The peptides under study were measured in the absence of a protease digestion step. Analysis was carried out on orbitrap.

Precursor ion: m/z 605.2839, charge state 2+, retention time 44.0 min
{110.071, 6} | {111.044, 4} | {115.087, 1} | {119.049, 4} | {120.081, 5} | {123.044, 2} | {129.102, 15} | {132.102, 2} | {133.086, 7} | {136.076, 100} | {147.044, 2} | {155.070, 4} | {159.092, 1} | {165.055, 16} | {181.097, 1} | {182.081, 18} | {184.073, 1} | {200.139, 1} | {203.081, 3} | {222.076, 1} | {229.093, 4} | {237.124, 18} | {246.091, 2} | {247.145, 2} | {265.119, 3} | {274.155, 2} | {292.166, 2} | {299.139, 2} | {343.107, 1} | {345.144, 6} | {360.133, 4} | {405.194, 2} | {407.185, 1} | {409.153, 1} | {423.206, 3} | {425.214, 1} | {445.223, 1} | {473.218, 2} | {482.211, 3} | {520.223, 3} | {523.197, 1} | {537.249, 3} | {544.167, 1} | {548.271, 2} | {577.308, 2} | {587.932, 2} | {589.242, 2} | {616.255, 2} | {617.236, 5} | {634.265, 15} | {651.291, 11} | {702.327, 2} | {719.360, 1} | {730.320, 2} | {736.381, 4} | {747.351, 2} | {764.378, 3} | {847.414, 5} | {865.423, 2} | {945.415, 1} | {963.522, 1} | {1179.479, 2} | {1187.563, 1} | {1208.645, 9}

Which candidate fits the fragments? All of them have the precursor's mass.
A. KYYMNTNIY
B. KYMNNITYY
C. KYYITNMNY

B = KYMNNITYY. The b and y ion matches total 2 for A, 8 for B and 2 for C.

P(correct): 0.99
Interpreted peaks: 136.08 [immonium Y]; 182.08 [y(1)]; 229.09 [int(NN)]; 237.12 [int(TY-CO)]; 246.09 [int(MN)]; 265.12 [int(TY)]; 274.16 [b(2)-H2O]; 292.17 [b(2)]; 345.14 [y(2)]; 360.13 [int(MNN)]; 405.19 [b(3)-H2O]; 409.15 [int(YMN)]; 423.21 [b(3)]; 473.22 [int(MNNI)]; 520.22 [b(4)-NH3]; 523.20 [int(YMNN)]; 537.25 [b(4)]; 634.27 [b(5)-NH3]; 651.29 [b(5)]; 736.38 [a(6)]; 747.35 [b(6)-NH3]; 764.38 [b(6)]; 847.41 [b(7)-H2O]; 865.42 [b(7)]